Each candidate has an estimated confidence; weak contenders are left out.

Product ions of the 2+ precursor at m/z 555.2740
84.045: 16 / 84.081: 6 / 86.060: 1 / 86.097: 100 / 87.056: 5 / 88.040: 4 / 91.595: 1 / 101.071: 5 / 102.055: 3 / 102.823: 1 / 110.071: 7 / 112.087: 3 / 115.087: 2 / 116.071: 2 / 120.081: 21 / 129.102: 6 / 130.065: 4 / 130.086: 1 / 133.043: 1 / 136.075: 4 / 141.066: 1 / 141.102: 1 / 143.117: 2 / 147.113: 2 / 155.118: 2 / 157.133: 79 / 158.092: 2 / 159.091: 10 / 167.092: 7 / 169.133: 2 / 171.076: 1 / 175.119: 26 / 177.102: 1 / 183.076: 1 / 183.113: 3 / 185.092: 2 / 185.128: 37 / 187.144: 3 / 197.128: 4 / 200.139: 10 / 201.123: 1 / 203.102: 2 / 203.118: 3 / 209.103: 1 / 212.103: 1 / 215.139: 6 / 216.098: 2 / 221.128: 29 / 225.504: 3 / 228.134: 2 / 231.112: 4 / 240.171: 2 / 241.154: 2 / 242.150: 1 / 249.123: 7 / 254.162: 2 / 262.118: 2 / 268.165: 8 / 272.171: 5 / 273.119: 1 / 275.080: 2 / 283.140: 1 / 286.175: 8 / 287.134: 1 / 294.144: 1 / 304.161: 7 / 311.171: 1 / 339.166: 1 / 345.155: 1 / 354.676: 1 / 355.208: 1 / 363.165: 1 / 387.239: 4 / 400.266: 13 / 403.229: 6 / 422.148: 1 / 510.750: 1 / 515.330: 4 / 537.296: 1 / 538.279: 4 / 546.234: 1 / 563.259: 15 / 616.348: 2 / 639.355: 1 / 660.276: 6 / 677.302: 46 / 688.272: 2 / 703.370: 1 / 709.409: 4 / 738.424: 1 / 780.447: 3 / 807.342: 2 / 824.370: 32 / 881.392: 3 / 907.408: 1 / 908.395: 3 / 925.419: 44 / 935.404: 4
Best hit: ALTFNC[+57.0215]VER
Reliability: near certain
Mods: carbamidomethylation on C6
Error: -0.1 ppm
Cleavages seen: 7 of 8
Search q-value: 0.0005
Organism: Homo sapiens
Termini: one end was not made by the enzyme
Stretches of unproven order: A1-L2
Fragment ions: 84.045 (immonium E-H2O), 86.097 (immonium L/I), 87.056 (immonium N), 102.055 (immonium E), 112.087 (immonium R-NH3), 120.081 (immonium F), 133.043 (immonium C(cam)), 157.133 (a2), 158.092 (y1-NH3), 175.119 (y1), 185.128 (b2), 187.144 (LT-CO internal), 197.128 (LT-H2O internal), 215.139 (LT internal), 221.128 (TF-CO internal), 231.112 (TF-H2O internal), 249.123 (TF internal), 262.118 (FN internal), 268.165 (b3-H2O), 275.080 (NC[+57.0215] internal), 286.175 (b3), 287.134 (y2-NH3), 304.161 (y2), 345.155 (TFN-H2O internal), 363.165 (TFN internal), 403.229 (y3), 422.148 (FNC[+57.0215] internal), 510.750 (y8-H2O++), 546.234 (y4-NH3), 563.259 (y4), 660.276 (y5-NH3), 677.302 (y5), 807.342 (y6-NH3), 824.370 (y6), 907.408 (y7-H2O), 908.395 (y7-NH3), 925.419 (y7)

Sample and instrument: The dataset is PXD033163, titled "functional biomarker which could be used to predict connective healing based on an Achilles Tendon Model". The sample derives from Homo sapiens. Sample details: material: Achilles tendon biopsy; clinical group: acute Achilles tendon rupture; method: C18 nanoLC, Q Exactive HF, data-dependent HCD. Digestion of the proteins employed trypsin. Precursors were fragmented using HCD.